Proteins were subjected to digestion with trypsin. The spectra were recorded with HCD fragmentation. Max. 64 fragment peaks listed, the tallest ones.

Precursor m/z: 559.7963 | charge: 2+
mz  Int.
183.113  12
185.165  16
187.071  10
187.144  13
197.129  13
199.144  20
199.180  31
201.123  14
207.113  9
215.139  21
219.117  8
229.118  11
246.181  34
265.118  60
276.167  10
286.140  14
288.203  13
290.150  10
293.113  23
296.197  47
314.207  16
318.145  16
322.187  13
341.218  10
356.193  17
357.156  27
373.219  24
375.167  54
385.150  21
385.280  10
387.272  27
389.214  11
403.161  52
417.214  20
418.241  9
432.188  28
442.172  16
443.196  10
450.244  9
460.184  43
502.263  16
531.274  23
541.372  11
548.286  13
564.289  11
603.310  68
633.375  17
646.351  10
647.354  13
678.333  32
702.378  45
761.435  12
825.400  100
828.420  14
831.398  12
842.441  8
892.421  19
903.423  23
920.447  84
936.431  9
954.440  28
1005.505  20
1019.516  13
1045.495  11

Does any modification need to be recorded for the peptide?
Yes, the peptide is modified: dioxidation on W3.

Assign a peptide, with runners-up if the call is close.
* VVW(diox)VTEPTR (prob. 0.90)

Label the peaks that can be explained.
199.144 → b2
276.167 → y2
356.193 → y3-NH3
373.219 → y3
389.214 → a3
417.214 → b3
502.263 → y4
603.310 → y5
702.378 → y6
903.423 → y7-NH3
920.447 → y7
1019.516 → y8

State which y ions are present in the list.
y2, y3, y4, y5, y6, y7 and y8.

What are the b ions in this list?
b2 and b3.